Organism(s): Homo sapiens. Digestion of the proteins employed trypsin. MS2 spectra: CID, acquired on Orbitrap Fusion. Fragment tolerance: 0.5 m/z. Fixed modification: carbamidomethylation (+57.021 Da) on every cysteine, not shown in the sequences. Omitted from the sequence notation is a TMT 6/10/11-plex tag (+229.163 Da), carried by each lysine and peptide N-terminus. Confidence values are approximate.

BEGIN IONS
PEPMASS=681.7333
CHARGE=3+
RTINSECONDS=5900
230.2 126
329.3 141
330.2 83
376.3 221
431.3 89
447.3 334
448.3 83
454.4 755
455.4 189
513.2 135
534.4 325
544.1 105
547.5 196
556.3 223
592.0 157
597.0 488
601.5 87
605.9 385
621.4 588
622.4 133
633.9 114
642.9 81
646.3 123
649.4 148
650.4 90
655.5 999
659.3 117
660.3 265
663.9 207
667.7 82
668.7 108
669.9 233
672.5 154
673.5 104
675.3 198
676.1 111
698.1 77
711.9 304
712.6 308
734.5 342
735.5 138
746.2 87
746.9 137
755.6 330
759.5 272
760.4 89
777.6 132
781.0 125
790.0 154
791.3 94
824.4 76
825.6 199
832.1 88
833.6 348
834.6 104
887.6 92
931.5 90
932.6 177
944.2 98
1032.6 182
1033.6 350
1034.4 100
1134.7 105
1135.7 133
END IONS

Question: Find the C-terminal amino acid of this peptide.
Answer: K (lysine).

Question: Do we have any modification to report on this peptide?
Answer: No reportable modification.

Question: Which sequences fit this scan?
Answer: ILTSDQHSVVISSAK (prob. 99%)

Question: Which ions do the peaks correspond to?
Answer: [(376.3, "y1"), (447.3, "y2"), (534.4, "y3"), (621.4, "y4"), (734.5, "y5"), (833.6, "y6"), (932.6, "y7"), (642.9, "y10^2+"), (759.5, "b5"), (887.6, "b6"), (556.3, "b8^2+"), (605.9, "b9^2+"), (655.5, "b10^2+"), (711.9, "b11^2+"), (755.6, "b12^2+"), (547.5, "b8-H2O^2+"), (597.0, "b9-H2O^2+"), (790.0, "b13-H2O^2+"), (825.6, "b14-H2O^2+"), (448.3, "y2 iso1"), (622.4, "y4 iso1"), (735.5, "y5 iso1"), (760.4, "b5 iso1")]

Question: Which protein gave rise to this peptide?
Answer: Diacylglycerol kinase delta (DGKD, Q16760), residues 491 to 505.

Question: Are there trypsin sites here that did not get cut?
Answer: Zero.

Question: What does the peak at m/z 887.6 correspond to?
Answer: Peak m/z 887.6 -> b6: the first 6 residues (ILTSDQ), charge 1+.